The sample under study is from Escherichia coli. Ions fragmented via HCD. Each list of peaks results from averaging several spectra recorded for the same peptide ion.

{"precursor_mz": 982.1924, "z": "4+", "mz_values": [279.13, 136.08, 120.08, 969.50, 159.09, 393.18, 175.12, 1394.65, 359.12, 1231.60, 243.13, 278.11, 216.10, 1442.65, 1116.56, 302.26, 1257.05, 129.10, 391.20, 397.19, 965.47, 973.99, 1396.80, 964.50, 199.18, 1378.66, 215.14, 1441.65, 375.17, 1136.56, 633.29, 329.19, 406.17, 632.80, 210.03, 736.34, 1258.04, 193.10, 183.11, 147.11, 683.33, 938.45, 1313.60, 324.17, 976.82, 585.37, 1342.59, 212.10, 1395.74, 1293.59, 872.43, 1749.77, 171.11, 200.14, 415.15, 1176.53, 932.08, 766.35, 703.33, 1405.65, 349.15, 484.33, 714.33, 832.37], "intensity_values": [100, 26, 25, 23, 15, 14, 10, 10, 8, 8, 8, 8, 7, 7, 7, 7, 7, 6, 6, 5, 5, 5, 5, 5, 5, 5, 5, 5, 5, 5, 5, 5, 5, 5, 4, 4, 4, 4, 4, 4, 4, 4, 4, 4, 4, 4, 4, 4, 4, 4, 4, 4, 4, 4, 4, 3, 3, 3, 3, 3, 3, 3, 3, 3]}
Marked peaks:
279.13 y2 +PY
393.18 y3 +N
171.11 b2 +LG
872.43 b7
1405.65 b12
703.33 b12(2+)
1749.77 b15 +NN[Deamidated]N[Deamidated]
1257.05 b22(2+)
1313.60 b23(2+) +L
1441.65 b27(2+)
375.17 y3-H2O
766.35 y6-NH3
329.19 a3
212.10 int. NP
216.10 int. SQ
278.11 int. GGY
349.15 int. GYQ
391.20 int. YQV
406.17 int. GGYQ
120.08 imm. F
136.08 imm. Y
159.09 imm. W
Putative peptide: LGWSQYHDTGFINN[Deamidated]N[Deamidated]GPTHENQLGAGAFGGYQVNPY 0.35; or LGWSQYHDTGFIN[Deamidated]NN[Deamidated]GPTHENQLGAGAFGGYQVNPY 0.30; or LGWSQYHDTGFINNN[Deamidated]GPTHEN[Deamidated]QLGAGAFGGYQVNPY 0.10; or LGWSQYHDTGFIN[Deamidated]N[Deamidated]NGPTHENQLGAGAFGGYQVNPY 0.05; or another sequence or form 0.20
The doubt is over which residue is modified.
Source protein: Outer membrane protein A (ompA, P0A910)
Taxon: Escherichia coli